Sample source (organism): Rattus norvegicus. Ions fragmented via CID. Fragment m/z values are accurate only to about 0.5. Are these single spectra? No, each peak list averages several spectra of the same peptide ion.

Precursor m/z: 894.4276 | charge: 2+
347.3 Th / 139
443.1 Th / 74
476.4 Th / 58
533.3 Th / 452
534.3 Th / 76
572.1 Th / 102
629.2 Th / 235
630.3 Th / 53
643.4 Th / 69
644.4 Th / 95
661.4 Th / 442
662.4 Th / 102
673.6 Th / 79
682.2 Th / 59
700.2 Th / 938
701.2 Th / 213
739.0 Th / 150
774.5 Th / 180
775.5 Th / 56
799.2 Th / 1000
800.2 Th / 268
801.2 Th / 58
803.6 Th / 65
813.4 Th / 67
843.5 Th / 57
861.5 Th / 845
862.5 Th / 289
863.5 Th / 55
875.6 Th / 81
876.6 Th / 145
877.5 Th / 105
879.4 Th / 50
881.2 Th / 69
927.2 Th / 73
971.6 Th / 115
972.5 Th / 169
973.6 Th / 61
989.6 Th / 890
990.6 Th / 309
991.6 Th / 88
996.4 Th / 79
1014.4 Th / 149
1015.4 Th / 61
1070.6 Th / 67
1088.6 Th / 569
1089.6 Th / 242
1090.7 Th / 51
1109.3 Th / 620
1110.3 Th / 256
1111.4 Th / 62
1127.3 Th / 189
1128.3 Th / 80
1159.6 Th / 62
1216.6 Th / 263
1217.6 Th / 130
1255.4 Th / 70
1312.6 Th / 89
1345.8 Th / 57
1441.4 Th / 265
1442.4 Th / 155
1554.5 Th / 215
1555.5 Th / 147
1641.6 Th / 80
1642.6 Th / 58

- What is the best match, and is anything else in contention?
  Q[-17.0265]AEMEGAVQSIQGELSK - 99%

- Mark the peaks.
  347.3 y3, 443.1 b4, 476.4 y4, 533.3 y5, 534.3 y5 M+1, 572.1 b5, 629.2 b6, 630.3 b6 M+1, 643.4 y6-H2O, 644.4 y6-NH3, 661.4 y6, 662.4 y6 M+1, 673.6 y13 2+, 682.2 b7-H2O, 700.2 b7, 701.2 b7 M+1, 739.0 y14 2+, 774.5 y7, 775.5 y7 M+1, 799.2 b8, 800.2 b8 M+1, 803.6 y15 2+, 843.5 y8-H2O, 861.5 y8, 862.5 y8 M+1, 927.2 b9, 971.6 y9-H2O, 972.5 y9-NH3, 973.6 y9-NH3 M+1, 989.6 y9, 990.6 y9 M+1, 996.4 b10-H2O, 1014.4 b10, 1015.4 b10 M+1, 1070.6 y10-H2O, 1088.6 y10, 1089.6 y10 M+1, 1127.3 b11, 1128.3 b11 M+1, 1159.6 y11, 1216.6 y12, 1217.6 y12 M+1, 1255.4 b12, 1312.6 b13, 1345.8 y13, 1441.4 b14, 1442.4 b14 M+1, 1554.5 b15, 1555.5 b15 M+1, 1641.6 b16, 1642.6 b16 M+1

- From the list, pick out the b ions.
  b4, b5, b6, b7, b8, b9, b10, b11, b12, b13, b14, b15 and b16.

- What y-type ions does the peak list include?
  y3, y4, y5, y6, y7, y8, y9, y10, y11, y12, y13, y14 and y15.

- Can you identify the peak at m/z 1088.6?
  That peak, m/z 1088.6, is y10: the last 10 residues (VQSIQGELSK), charge 1+.